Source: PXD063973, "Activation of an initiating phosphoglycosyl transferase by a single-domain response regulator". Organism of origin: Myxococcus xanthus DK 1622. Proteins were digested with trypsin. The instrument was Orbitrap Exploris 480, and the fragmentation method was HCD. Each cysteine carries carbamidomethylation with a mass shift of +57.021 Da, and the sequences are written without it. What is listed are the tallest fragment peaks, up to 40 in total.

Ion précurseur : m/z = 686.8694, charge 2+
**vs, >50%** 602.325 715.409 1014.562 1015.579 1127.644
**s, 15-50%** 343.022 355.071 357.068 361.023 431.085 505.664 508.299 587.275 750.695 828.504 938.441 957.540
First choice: MNLGELLAELNR (prob. 0.99)
Modified residues: none
Precursor error: +4.5 ppm
Backbone bonds with an ion: 6 of 11
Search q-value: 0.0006
From protein: Non-ribosomal peptide synthetase (MXAN_4296, Q1D4F2)
Protein's organism: Myxococcus xanthus
Order taken from the database: M1-N2, A8-R12
Peak assignments: y_5 = 602.325, y_6 = 715.409, y_7 = 828.504, y_8 = 957.540, y_9 = 1014.562, y_10 = 1127.644